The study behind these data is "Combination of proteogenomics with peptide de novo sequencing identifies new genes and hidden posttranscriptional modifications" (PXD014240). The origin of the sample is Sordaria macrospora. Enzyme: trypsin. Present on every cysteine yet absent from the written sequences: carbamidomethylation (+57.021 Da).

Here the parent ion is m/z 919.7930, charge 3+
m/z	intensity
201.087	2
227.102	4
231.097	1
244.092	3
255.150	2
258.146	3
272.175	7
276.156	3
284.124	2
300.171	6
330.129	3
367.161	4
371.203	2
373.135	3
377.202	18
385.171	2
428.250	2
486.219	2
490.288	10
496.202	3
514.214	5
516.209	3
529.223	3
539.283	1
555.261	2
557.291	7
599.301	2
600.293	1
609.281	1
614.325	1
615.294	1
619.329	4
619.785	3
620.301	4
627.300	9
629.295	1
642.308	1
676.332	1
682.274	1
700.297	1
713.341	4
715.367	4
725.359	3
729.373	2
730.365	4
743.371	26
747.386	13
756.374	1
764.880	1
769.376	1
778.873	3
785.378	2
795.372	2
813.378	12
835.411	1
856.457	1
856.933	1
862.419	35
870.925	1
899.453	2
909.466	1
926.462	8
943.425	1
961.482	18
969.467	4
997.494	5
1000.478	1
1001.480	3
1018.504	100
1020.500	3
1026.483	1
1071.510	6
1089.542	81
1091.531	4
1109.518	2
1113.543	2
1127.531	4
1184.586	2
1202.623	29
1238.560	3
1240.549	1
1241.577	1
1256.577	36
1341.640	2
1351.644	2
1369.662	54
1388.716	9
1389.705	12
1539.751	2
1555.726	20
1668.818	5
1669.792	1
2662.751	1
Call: KVAEEWPEGTEIWLAGVDQELTEK
Match confidence: high
Chemical formula: C124H189N29O42
Mass error: +1.0 ppm
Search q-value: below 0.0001
Interpreted peaks: 1018.504 y9, 1089.542 y10, 1369.662 b12, 1256.577 b11, 862.419 y7, 1202.623 y11, 743.371 b6, 1555.726 b13, 377.202 y3, 961.482 y8, 747.386 y6, 490.288 y4, 1388.716 y12, 627.300 int PEGTEI, 272.175 int IW-28, 557.291 b5, 300.171 int IW, 1668.818 b14, 514.214 int PEGTE, 969.467 b8, 1127.531 b10, 619.329 y5, 227.102 int PE, 730.365 y6-17, 725.359 b6-18, 1238.560 b11-18, 1001.480 y9-17, 258.146 y2-18, 330.129 int AEE, 619.785 b11-18^2, 373.135 int DQE, 276.156 y2, 516.209 int AEEW, 244.092 int DQ, 1351.644 b12-18, 729.373 y6-18, 428.250 b4, 1109.518 b10-18, 486.219 int DQEL, 201.087 int AE, 284.124 int PEG, 385.171 int PEGT, 555.261 b10-18^2, 1026.483 b9, 231.097 int TE, 769.376 b13-18^2, 676.332 b12-18^2, 539.283 b5-18